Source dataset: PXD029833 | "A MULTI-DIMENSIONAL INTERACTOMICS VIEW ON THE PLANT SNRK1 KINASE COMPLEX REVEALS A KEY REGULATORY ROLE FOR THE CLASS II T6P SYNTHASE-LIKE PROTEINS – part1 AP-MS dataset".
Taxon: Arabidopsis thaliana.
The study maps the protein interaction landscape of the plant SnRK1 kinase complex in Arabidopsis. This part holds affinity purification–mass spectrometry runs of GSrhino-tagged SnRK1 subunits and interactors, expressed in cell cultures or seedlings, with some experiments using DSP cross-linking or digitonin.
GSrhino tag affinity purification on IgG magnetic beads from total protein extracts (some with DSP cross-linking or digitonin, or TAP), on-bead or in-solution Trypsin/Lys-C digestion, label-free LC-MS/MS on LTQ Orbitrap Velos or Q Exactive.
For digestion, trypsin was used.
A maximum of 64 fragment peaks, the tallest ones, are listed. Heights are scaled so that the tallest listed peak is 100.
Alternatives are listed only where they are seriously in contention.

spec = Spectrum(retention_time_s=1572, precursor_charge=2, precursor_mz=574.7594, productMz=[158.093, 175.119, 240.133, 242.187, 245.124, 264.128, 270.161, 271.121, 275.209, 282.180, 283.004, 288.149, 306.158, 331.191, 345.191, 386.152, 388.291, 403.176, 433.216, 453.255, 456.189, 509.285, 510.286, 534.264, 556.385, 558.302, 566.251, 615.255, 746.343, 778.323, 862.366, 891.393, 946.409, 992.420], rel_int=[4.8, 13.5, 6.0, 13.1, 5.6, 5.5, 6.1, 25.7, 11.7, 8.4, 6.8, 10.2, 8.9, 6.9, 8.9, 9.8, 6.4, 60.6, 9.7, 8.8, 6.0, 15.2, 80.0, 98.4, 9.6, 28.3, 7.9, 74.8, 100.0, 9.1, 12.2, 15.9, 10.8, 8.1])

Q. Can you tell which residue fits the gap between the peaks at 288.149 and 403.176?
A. The peaks are 115.027 apart, matching aspartate (D) with residue mass 115.027.

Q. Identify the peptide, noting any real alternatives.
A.
1. MRDPDTGNSR, 0.99

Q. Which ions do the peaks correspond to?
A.
m/z 175.119: y1
m/z 433.216: y4
m/z 534.264: y5
m/z 746.343: y7
m/z 288.149: b2
m/z 403.176: b3
m/z 615.255: b5
m/z 158.093: y1-NH3
m/z 245.124: y2-NH3
m/z 271.121: b2-NH3
m/z 386.152: b3-NH3
m/z 566.251: precursor-NH3 2+

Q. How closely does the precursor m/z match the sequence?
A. We calculate m/z 574.7593, so the error is +0.2 ppm.

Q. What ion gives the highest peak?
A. m/z 746.343: y7, the last 7 residues (PDTGNSR), charge 1+.

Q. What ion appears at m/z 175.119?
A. For m/z 175.119, the assignment is y1: the last residue (R), charge 1+.